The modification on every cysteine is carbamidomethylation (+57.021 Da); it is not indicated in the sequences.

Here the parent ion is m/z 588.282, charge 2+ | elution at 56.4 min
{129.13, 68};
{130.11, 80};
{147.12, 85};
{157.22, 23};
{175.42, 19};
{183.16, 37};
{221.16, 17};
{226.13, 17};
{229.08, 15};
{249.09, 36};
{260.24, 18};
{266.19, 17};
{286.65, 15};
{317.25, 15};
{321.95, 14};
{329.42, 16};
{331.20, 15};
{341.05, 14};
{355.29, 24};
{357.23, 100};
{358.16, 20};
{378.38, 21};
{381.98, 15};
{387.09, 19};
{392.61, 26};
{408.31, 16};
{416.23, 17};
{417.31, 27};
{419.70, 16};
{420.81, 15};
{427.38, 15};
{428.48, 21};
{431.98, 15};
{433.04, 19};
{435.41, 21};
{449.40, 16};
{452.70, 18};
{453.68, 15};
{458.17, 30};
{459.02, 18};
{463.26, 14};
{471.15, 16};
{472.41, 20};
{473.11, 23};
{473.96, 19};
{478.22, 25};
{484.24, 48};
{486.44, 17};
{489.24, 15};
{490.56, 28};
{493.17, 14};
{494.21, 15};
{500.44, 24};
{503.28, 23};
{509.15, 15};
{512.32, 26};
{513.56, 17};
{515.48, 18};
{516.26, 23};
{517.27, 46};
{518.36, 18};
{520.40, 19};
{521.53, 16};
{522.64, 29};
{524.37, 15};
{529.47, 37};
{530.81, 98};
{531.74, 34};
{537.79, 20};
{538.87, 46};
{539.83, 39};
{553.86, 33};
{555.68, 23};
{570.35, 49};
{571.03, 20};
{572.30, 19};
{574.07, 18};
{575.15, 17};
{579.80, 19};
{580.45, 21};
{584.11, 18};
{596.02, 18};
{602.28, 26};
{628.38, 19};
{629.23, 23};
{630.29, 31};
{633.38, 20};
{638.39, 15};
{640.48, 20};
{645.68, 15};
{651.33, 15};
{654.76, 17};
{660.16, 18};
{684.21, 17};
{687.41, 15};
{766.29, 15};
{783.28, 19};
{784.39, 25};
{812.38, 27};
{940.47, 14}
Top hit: QHS(+79.97)DVATPLK
Confidence in the match: 99%
Calculated monoisotopic mass: 1174.5384 Da | Matched intensity: 23% | Backbone bonds with an ion: 8 of 9 | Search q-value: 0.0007 | Protein: Negative regulator of sporulation PMD1 (PMD1, P32634) | Species: Saccharomyces cerevisiae | Neutral mass: 1174.549 Da | Order taken from the database: Q1-H2
Ions assigned: 129.13 -> y1-H2O, 147.12 -> y1, 249.09 -> b2-NH3, 260.24 -> y2, 266.19 -> b2, 357.23 -> y3, 358.16 -> y3 13C, 416.23 -> b3-NH3, 433.04 -> b3, 458.17 -> y4, 529.47 -> y5, 538.87 -> parent-H3PO4 2+, 628.38 -> y6, 629.23 -> b5-H2O, 812.38 -> y8-H3PO4

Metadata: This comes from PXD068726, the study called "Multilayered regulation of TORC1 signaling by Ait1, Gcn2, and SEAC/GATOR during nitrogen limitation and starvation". Species of origin: Saccharomyces cerevisiae. Protein cleavage by trypsin. Measurements were performed with Orbitrap Fusion Lumos as the instrument. Fragment tolerance: 0.5 m/z.